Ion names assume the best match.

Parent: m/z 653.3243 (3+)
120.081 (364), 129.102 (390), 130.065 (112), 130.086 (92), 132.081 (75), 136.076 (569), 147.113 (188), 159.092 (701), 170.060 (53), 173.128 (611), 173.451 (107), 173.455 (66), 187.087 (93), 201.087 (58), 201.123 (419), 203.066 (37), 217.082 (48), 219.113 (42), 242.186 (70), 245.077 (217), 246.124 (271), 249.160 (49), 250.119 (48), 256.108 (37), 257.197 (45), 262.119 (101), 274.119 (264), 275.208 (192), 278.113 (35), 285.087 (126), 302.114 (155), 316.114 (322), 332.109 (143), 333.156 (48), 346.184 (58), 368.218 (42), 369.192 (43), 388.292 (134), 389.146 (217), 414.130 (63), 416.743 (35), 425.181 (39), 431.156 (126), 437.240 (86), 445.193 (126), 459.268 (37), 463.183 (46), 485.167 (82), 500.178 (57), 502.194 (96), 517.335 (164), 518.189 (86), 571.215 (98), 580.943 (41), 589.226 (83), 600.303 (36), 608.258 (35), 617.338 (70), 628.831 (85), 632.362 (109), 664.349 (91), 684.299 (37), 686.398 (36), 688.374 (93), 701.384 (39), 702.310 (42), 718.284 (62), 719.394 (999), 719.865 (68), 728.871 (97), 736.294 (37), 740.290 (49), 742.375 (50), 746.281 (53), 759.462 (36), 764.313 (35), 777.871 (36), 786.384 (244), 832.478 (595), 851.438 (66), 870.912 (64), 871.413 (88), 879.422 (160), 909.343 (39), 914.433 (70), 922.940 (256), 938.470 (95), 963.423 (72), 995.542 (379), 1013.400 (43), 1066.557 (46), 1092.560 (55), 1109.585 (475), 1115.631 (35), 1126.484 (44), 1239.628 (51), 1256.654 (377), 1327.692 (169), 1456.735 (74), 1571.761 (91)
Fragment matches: 147.113 y1+ +K; 275.208 y2+ +K; 388.292 y3+ +L; 517.335 y4+ +E; 632.362 y5+ +D; 719.394 y6+ +S; 832.478 y7+ +I; 416.743 y7++; 995.542 y8+ +Y; 1109.585 y9+ +N; 1256.654 y10+ +F; 628.831 y10++; 1327.692 y11+ +A; 664.349 y11++; 1456.735 y12+ +E; 728.871 y12++; 1571.761 y13+ +D; 786.384 y13++; 879.422 y14++ +W; 922.940 y15++ +S; 201.123 b2+ +IS; 702.310 b6+; 963.423 b8+ +FN; 1126.484 b9+ +Y; 129.102 y1-H2O+; 130.086 y1-NH3+; 257.197 y2-H2O+; 701.384 y6-H2O+; 1092.560 y9-NH3+; 1239.628 y10-NH3+; 719.865 y12-H2O++; 777.871 y13-NH3++; 870.912 y14-NH3++; 914.433 y15-NH3++; 369.192 b3-H2O+; 684.299 b6-H2O+; 173.128 a2+; 201.087 int. EA; 203.066 int. SD; 217.082 int. DE-CO; 219.113 int. AF; 242.186 int. LK; 245.077 int. DE; 246.124 int. SW-CO; 250.119 int. NY-CO; 256.108 int. SW-H2O; 262.119 int. FN; 274.119 int. SW; 278.113 int. NY; 302.114 int. WD; 316.114 int. DEA; 332.109 int. SDE; 333.156 int. AFN; 389.146 int. SWD; 425.181 int. FNY; 431.156 int. WDE; 445.193 int. ISDE; 463.183 int. DEAF; 502.194 int. WDEA; 518.189 int. SWDE; 120.081 imm F; 136.076 imm Y; 159.092 imm W; 871.413 y14-NH3++ M+1
Proposed peptides:
  ISWDEAFNYISDELKK - 99%
Chemical formula: C90H132N20O29 | Calculated mass: 1956.9469 Da | Error: +2.1 ppm | Explained intensity: 84% | Bond coverage: 15 of 15 | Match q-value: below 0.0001 | Species: Sulfurospirillum multivorans | Measured neutral mass: 1956.951 Da | Stretches of unproven order: none

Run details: Species listed for the study: Sulfurospirillum multivorans and Sulfurospirillum cavolei NBRC 109482. Cells lysed by bead mill; crude extract run briefly into SDS gel, band excised, reduced, alkylated, trypsin digested, ZipTip desalted; nano-LC C18 90 min gradient, Orbitrap Fusion DDA with HCD. Experimental condition: material: cells; extract: crude extract, short SDS gel cleanup. Digest: trypsin. Acquisition details: instrument Orbitrap Fusion, fragmentation HCD.